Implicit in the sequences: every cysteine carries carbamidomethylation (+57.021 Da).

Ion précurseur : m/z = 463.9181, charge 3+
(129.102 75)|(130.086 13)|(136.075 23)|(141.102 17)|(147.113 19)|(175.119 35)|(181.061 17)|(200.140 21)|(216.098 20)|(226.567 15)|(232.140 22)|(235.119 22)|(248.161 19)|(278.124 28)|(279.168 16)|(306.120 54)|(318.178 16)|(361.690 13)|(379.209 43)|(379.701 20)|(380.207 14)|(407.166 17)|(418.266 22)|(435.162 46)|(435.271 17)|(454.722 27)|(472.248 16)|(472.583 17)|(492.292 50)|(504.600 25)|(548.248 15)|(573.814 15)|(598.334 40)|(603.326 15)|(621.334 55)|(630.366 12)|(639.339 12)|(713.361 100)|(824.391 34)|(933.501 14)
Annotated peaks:
y1: 147.113
y2: 248.161
y4: 418.266
y1-18: 129.102
y1-17: 130.086
Rank 1: NCDEIKLVAVTK, probability 90%
Theoretical neutral mass: 1388.7334 Da
Error: -0.6 ppm
Share of listed intensity explained: 14%
Bond coverage: 3 of 11
From protein: Pyridoxal phosphate homeostasis protein (Ferpe_0394, H9UAJ1)
Species: Fervidobacterium pennivorans

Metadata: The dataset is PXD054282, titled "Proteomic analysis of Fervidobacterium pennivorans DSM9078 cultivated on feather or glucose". The sample analysed here came from Fervidobacterium pennivorans DSM 9078. Recorded for this sample: strain: DSM 9078; genome: CP003260. The digest was prepared with trypsin. Instrument of acquisition: Orbitrap Exploris 480.